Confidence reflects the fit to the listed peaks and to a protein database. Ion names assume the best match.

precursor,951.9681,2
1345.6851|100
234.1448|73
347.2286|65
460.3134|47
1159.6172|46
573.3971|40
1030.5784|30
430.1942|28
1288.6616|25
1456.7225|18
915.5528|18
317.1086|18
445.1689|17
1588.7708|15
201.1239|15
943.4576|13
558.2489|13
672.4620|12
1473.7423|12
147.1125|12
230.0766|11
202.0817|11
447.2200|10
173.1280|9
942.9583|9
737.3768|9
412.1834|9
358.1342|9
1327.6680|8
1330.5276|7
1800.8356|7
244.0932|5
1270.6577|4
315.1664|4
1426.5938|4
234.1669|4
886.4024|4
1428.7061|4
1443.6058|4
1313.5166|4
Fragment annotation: y1 (147.1125), y2 (234.1448), y3 (347.2286), y4 (460.3134), y5 (573.3971), y6 (672.4620), y8 (915.5528), y9 (1030.5784), y10 (1159.6172), y11 (1288.6616), y12 (1345.6851), y13 (1473.7423), y13++ (737.3768), y14 (1588.7708), b2 (201.1239), b3 (315.1664), b4 (430.1942), b5 (558.2489), b12 (1330.5276), y11-H2O (1270.6577), y12-H2O (1327.6680), y13-NH3 (1456.7225), b4-H2O (412.1834), b12-NH3 (1313.5166), b13-NH3 (1426.5938), a2 (173.1280), p-H2O++ (942.9583), p-NH3++ (943.4576), internal-SN (202.0817), internal-ND (230.0766), internal-DQ (244.0932), internal-SND (317.1086), internal-NDQ (358.1342), internal-SNDQ (445.1689)
Ranked matches:
#1 ISNDQGEEDNEVLLLSK [very high]
Theoretical neutral mass: 1901.9218 Da
Precursor error: -0.1 ppm
Explained intensity: 96%
Bonds covered: 14 of 16
Order taken from the database: I1-S2, N10-E11

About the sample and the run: The sample is from Nezara viridula. Salivary glands from four mature females dissected, crushed and sonicated in extraction buffer; reduced, alkylated, cleaned up with a 2D Clean-Up Kit, digested in solution with trypsin; LC-MS/MS on Q Exactive Plus, positive ion mode. The proteins were cleaved with trypsin. Mass spectrometer used: Q Exactive Plus.